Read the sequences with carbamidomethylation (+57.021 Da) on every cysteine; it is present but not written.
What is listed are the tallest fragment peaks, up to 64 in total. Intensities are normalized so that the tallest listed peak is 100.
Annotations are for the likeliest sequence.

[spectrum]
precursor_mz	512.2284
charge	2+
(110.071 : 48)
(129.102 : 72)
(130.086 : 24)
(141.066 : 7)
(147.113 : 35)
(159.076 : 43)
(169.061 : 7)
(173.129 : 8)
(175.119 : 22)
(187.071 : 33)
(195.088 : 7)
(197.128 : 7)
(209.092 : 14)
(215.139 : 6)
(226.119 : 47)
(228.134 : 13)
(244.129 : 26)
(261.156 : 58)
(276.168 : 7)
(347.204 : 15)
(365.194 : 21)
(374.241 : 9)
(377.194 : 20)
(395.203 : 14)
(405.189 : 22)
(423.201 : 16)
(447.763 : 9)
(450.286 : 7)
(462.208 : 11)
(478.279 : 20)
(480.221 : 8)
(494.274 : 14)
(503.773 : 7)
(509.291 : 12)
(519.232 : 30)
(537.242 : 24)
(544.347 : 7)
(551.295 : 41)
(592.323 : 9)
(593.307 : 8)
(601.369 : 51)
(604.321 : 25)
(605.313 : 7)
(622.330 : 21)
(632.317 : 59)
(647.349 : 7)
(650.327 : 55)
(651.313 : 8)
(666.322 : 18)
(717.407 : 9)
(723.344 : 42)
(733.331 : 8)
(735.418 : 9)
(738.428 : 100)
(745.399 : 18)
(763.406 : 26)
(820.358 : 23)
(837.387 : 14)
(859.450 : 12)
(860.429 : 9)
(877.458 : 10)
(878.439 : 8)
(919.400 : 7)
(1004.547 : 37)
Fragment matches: 175.119 [y1 +R] | 276.168 [y2 +T] | 347.204 [y3 +A] | 494.274 [y4 +F] | 551.295 [y5 +G] | 666.322 [y6 +N(deam)] | 723.344 [y7 +G] | 837.387 [y8 +N] | 187.071 [b2 +DA] | 820.358 [y8-17] | 169.061 [b2-18] | 159.076 [a2]
Possible sequences:
#1 DANGN(deam)GFATR [0.99]
Chemical formula: C41H62N14O17 | Explained intensity: 20% | Bond coverage: 8 of 9 | Protein's organism: Mus musculus | Neutral mass: 1022.442 Da

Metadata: The sample was obtained from Mus musculus. Sample conditions: strain: EGFP-SSC cell line; material: spermatogonial stem cell lysate; time: 48 h differentiation co-culture; extract: biotin-streptavidin peptide pull-down, on-bead digest. Proteins were digested with trypsin. Note that the instrument was Orbitrap Fusion Lumos. Note that fragments of known charge are reported as if singly charged.